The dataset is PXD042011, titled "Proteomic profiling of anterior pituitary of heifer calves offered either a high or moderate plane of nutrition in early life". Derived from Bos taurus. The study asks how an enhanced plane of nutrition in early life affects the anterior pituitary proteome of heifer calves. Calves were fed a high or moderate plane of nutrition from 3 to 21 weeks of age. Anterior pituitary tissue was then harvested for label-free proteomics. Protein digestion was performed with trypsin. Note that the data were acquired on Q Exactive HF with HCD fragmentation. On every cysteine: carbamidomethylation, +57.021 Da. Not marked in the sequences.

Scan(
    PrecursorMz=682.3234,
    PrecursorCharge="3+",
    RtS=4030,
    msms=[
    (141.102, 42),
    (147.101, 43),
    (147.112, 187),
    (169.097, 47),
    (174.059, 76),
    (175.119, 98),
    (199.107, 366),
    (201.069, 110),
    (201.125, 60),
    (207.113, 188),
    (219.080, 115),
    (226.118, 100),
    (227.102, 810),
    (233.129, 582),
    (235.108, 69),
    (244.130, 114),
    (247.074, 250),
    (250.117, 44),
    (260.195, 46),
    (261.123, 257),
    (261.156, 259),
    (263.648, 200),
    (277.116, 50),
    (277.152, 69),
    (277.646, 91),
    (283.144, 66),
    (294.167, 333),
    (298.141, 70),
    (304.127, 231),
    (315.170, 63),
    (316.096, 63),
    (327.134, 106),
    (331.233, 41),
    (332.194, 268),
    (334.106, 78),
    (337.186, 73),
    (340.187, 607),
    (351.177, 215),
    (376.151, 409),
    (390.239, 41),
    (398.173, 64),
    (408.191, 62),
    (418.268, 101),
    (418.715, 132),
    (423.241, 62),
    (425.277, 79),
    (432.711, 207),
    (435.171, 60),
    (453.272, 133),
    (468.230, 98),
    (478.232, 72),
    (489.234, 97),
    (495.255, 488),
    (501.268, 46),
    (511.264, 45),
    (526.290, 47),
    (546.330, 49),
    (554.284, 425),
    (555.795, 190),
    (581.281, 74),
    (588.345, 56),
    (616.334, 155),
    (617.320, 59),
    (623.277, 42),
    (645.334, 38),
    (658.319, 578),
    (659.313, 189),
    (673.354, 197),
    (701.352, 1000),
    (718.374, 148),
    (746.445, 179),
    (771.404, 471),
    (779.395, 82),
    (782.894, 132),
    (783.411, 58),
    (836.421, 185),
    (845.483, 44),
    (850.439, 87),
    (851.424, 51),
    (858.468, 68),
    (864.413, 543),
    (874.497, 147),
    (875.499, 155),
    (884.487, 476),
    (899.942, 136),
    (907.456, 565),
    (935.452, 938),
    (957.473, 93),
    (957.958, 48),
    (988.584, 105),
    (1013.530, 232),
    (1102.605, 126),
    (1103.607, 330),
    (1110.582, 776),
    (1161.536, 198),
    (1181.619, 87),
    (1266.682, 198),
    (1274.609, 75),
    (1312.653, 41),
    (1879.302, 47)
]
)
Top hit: MDSFEFQVTDGRNPVFR (strong, 90%)
Mass error: +0.5 ppm; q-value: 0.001; Order taken from the database: F6-D10, G11-F16
Assigned peaks:
247.074  b2
718.374  y12++
899.942  y15++
782.894  y13++
219.080  a2
175.119  y1
957.473  y16++
334.106  b3
316.096  b3-H2O
423.241  y7++
845.483  y7
Likely co-fragmented peptide: RHPYFYAPELLYYANK, charge 3, m/z 682.35; its peaks: y1 147.112, y2 261.156, b2 294.167, y3 332.194, y4 495.255, b4 554.284, y5 658.319, b5 701.352, y6 771.404, b6 864.413, y7 884.487, b7 935.452, y8 1013.530, y9 1110.582, y10 1181.619